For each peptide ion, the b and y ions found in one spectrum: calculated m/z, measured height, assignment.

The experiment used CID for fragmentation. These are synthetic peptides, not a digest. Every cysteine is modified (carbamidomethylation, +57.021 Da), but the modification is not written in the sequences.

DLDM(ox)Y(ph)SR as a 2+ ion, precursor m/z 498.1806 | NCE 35
175.119 -> 3 "y1"; 229.118 -> 22 "b2"; 262.151 -> 10 "y2"; 326.612 -> 6 "y4²⁺"; 344.145 -> 12 "b3"
384.125 -> 73 "y5²⁺"; 440.667 -> 10 "y6²⁺"; 491.181 -> 4 "b4"; 505.181 -> 24 "y3"; 652.216 -> 32 "y4"
734.210 -> 5 "b5"; 767.243 -> 100 "y5"; 821.242 -> 2 "b6"

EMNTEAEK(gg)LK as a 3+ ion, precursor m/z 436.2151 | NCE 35
147.113 -> 10 "y1"; 251.671 -> 11 "y3²⁺"; 260.197 -> 15 "y2"; 261.090 -> 4 "b2"; 316.192 -> 12 "y4²⁺"
351.711 -> 72 "y5²⁺"; 416.232 -> 100 "y6²⁺"; 466.756 -> 52 "y7²⁺"; 476.181 -> 2 "b4"; 502.335 -> 14 "y3"
523.777 -> 70 "y8²⁺"; 524.224 -> 40 "b8²⁺"; 580.766 -> 3 "b9²⁺"; 589.298 -> 4 "y9²⁺"; 605.224 -> 6 "b5"
631.377 -> 7 "y4"; 676.261 -> 2 "b6"; 702.414 -> 10 "y5"; 805.303 -> 1 "b7"; 831.457 -> 1 "y6"

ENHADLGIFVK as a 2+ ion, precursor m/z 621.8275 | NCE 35
244.093 -> 1 "b2"; 246.181 -> 5 "y2"; 381.152 -> 9 "b3"; 393.250 -> 14 "y3"; 452.189 -> 6 "b4"
499.241 -> 3 "b9²⁺"; 500.285 -> 100 "y9²⁺"; 506.334 -> 3 "y4"; 548.775 -> 18 "b10²⁺"; 557.306 -> 22 "y10²⁺"
563.355 -> 16 "y5"; 567.216 -> 10 "b5"; 676.439 -> 25 "y6"; 680.300 -> 5 "b6"; 737.321 -> 4 "b7"
791.466 -> 29 "y7"; 850.405 -> 9 "b8"; 862.503 -> 35 "y8"; 997.474 -> 6 "b9"; 999.562 -> 10 "y9"
1096.542 -> 9 "b10"

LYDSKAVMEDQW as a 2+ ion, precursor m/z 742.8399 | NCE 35
277.155 -> 4 "b2"; 333.156 -> 6 "y2"; 392.182 -> 5 "b3"; 448.183 -> 18 "y3"; 479.214 -> 5 "b4"
503.737 -> 13 "y8²⁺"; 577.225 -> 26 "y4"; 604.766 -> 3 "y10²⁺"; 607.309 -> 14 "b5"; 640.795 -> 20 "b11²⁺"
678.346 -> 16 "b6"; 686.298 -> 5 "y11²⁺"; 708.266 -> 73 "y5"; 777.414 -> 100 "b7"; 807.334 -> 12 "y6"
878.371 -> 14 "y7"; 908.455 -> 63 "b8"; 1006.466 -> 4 "y8"; 1037.497 -> 69 "b9"; 1093.498 -> 10 "y9"
1152.524 -> 18 "b10"; 1208.525 -> 20 "y10"; 1280.583 -> 32 "b11"

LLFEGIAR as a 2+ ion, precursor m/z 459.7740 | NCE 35
175.119 -> 1 "y1"; 227.175 -> 33 "b2"; 246.156 -> 4 "y2"; 346.690 -> 16 "y6²⁺"; 359.240 -> 2 "y3"
374.244 -> 6 "b3"; 403.232 -> 3 "y7²⁺"; 416.262 -> 18 "y4"; 503.286 -> 8 "b4"; 545.304 -> 15 "y5"
560.308 -> 1 "b5"; 673.392 -> 3 "b6"; 692.373 -> 100 "y6"; 744.429 -> 1 "b7"; 805.457 -> 3 "y7"

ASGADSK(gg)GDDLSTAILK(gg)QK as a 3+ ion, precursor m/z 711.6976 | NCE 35
216.098 -> 1 "b3"; 259.158 -> 4 "y3²⁺"; 275.171 -> 7 "y2"; 287.135 -> 4 "b4"; 315.700 -> 2 "y4²⁺"
366.170 -> 2 "b7²⁺"; 372.242 -> 7 "y5²⁺"; 402.162 -> 10 "b5"; 407.761 -> 6 "y6²⁺"; 452.194 -> 3 "b9²⁺"
458.285 -> 8 "y7²⁺"; 489.194 -> 5 "b6"; 501.801 -> 9 "y8²⁺"; 509.707 -> 4 "b10²⁺"; 517.309 -> 77 "y3"
558.343 -> 9 "y9²⁺"; 566.249 -> 16 "b11²⁺"; 609.765 -> 10 "b12²⁺"; 615.856 -> 6 "y10²⁺"; 630.393 -> 100 "y4"
660.289 -> 13 "b13²⁺"; 673.370 -> 21 "y11²⁺"; 695.808 -> 25 "b14²⁺"; 701.880 -> 8 "y12²⁺"; 731.332 -> 14 "b7"
743.477 -> 82 "y5"; 752.350 -> 17 "b15²⁺"; 788.353 -> 6 "b8"; 808.892 -> 25 "b16²⁺"; 814.515 -> 43 "y6"
822.949 -> 9 "y13²⁺"; 866.465 -> 19 "y14²⁺"; 903.380 -> 13 "b9"; 915.562 -> 32 "y7"; 923.979 -> 19 "y15²⁺"
929.961 -> 36 "b17²⁺"; 959.497 -> 6 "y16²⁺"; 988.008 -> 15 "y17²⁺"; 993.990 -> 28 "b18²⁺"; 1002.594 -> 23 "y8"
1018.407 -> 11 "b10"; 1031.524 -> 3 "y18²⁺"; 1115.678 -> 3 "y9"; 1131.491 -> 16 "b11"; 1218.523 -> 6 "b12"
1230.705 -> 1 "y10"; 1319.571 -> 2 "b13"; 1390.608 -> 3 "b14"; 1503.692 -> 2 "b15"

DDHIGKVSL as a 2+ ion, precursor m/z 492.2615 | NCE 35
219.134 -> 15 "y2"; 223.652 -> 2 "y4²⁺"; 252.163 -> 1 "y5²⁺"; 318.202 -> 4 "y3"; 333.664 -> 2 "b6²⁺"
368.120 -> 39 "b3"; 377.235 -> 100 "y7²⁺"; 383.198 -> 6 "b7²⁺"; 426.714 -> 42 "b8²⁺"; 434.748 -> 72 "y8²⁺"
446.297 -> 5 "y4"; 481.204 -> 23 "b4"; 503.319 -> 48 "y5"; 538.226 -> 4 "b5"; 616.403 -> 35 "y6"
666.321 -> 13 "b6"; 753.462 -> 5 "y7"; 765.389 -> 16 "b7"; 852.421 -> 5 "b8"

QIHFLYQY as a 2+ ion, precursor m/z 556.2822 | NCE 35
182.081 -> 32 "y1"; 310.140 -> 12 "y2"; 379.209 -> 7 "b3"; 401.716 -> 6 "b6²⁺"; 465.745 -> 100 "b7²⁺"
473.203 -> 12 "y3"; 526.277 -> 3 "b4"; 586.287 -> 2 "y4"; 639.361 -> 15 "b5"; 733.356 -> 3 "y5"
802.425 -> 29 "b6"; 870.414 -> 2 "y6"; 930.483 -> 55 "b7"

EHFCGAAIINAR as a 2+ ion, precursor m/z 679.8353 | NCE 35
267.109 -> 30 "b2"; 360.199 -> 35 "y3"; 414.177 -> 25 "b3"; 443.697 -> 10 "b8²⁺"; 473.283 -> 60 "y4"
546.785 -> 10 "y10²⁺"; 557.261 -> 10 "b10²⁺"; 574.208 -> 30 "b4"; 586.367 -> 45 "y5"; 592.779 -> 10 "b11²⁺"
615.314 -> 55 "y11²⁺"; 631.229 -> 10 "b5"; 657.404 -> 75 "y6"; 702.266 -> 15 "b6"; 728.441 -> 20 "y7"
773.304 -> 20 "b7"; 785.463 -> 60 "y8"; 886.388 -> 20 "b8"; 945.493 -> 85 "y9"; 999.472 -> 20 "b9"
1092.562 -> 100 "y10"; 1113.515 -> 5 "b10"

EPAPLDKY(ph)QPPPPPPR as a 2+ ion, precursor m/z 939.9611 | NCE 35
369.224 -> 3 "y3"; 466.277 -> 11 "y4"; 497.718 -> 2 "b8²⁺"; 563.330 -> 14 "y5"; 564.766 -> 3 "y9²⁺"
610.273 -> 2 "b10²⁺"; 623.304 -> 3 "b6"; 628.813 -> 51 "y10²⁺"; 660.383 -> 17 "y6"; 686.326 -> 11 "y11²⁺"
707.326 -> 2 "b12²⁺"; 742.869 -> 4 "y12²⁺"; 751.398 -> 7 "b7"; 755.853 -> 1 "b13²⁺"; 757.436 -> 60 "y7"
791.395 -> 100 "y13²⁺"; 804.379 -> 3 "b14²⁺"; 826.913 -> 99 "y14²⁺"; 852.905 -> 3 "b15²⁺"; 875.440 -> 60 "y15²⁺"
885.494 -> 19 "y8"; 1122.487 -> 5 "b9"; 1128.524 -> 13 "y9"; 1219.539 -> 4 "b10"; 1256.619 -> 35 "y10"
1316.592 -> 1 "b11"; 1371.646 -> 7 "y11"; 1484.730 -> 2 "y12"; 1510.698 -> 1 "b13"; 1704.803 -> 2 "b15"

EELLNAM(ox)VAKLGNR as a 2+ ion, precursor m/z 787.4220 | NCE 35
259.092 -> 8 "b2"; 289.162 -> 12 "y2"; 346.183 -> 59 "y3"; 372.177 -> 19 "b3"; 379.238 -> 2 "y7²⁺"
452.755 -> 3 "y8²⁺"; 459.267 -> 100 "y4"; 485.261 -> 13 "b4"; 488.274 -> 4 "y9²⁺"; 545.295 -> 20 "y10²⁺"
558.292 -> 5 "b10²⁺"; 587.362 -> 7 "y5"; 599.304 -> 8 "b5"; 601.837 -> 36 "y11²⁺"; 614.834 -> 5 "b11²⁺"
643.345 -> 4 "b12²⁺"; 658.399 -> 57 "y6"; 670.341 -> 6 "b6"; 700.366 -> 16 "b13²⁺"; 722.901 -> 34 "y13²⁺"
757.468 -> 33 "y7"; 817.376 -> 3 "b7"; 904.503 -> 4 "y8"; 916.444 -> 2 "b8"; 975.540 -> 8 "y9"
987.482 -> 7 "b9"; 1089.583 -> 73 "y10"; 1115.577 -> 41 "b10"; 1202.667 -> 19 "y11"; 1228.661 -> 40 "b11"
1285.682 -> 11 "b12"; 1315.751 -> 3 "y12"; 1399.725 -> 11 "b13"; 1444.794 -> 2 "y13"